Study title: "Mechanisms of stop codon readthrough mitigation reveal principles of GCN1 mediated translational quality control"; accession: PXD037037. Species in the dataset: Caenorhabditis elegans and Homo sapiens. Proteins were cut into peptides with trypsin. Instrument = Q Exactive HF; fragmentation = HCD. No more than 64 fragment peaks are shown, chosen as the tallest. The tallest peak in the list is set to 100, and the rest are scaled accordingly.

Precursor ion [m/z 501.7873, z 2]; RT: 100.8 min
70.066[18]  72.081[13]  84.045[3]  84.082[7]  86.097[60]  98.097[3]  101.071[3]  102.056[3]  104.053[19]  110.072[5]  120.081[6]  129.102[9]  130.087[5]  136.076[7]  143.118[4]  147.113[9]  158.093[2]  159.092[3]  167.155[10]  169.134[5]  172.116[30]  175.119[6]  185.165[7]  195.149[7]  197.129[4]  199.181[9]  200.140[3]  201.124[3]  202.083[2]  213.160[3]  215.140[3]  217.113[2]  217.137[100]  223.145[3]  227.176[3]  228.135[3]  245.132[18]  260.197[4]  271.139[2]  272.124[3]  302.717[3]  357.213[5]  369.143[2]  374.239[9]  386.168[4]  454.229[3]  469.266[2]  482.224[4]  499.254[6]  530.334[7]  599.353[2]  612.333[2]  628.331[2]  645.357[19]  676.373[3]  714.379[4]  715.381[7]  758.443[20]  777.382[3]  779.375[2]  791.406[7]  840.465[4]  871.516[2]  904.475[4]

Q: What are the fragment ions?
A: [(147.113, "y1+ +K"), (260.197, "y2+ +L"), (374.239, "y3+ +N"), (530.334, "y5+ +GV"), (645.357, "y6+ +N[+0.9840]"), (758.443, "y7+ +L"), (871.516, "y8+ +I"), (245.132, "b2+ +MI"), (129.102, "y1-H2O+"), (130.087, "y1-NH3+"), (357.213, "y3-NH3+"), (628.331, "y6-NH3+"), (217.137, "a2+"), (199.181, "int. IL-CO"), (200.140, "int. NL-CO"), (227.176, "int. IL"), (228.135, "int. NL"), (271.139, "int. GVN"), (272.124, "int. N[+0.9840]GV"), (386.168, "int. N[+0.9840]GVN"), (72.081, "imm(V)"), (84.082, "imm(K-NH3)"), (86.097, "imm(L/I)"), (104.053, "imm(M)")]

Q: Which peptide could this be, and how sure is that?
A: MILN[+0.9840]GVNLK
How sure: secure, 99%
Runners-up: -

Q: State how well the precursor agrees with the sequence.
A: The calculated m/z is 501.7863, so the error is +2.1 ppm.

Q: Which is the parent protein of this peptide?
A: p-GlycoProtein related (pgp-6, Q22656, Caenorhabditis elegans), residues 1032 to 1040 (not unique: other genes encoding it, 1).

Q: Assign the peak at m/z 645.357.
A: The signal at m/z 645.357 is annotated y6+: the last 6 residues (NGVNLK), charge 1+.

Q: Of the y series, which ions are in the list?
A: y1, y2, y3, y5, y6, y7 and y8.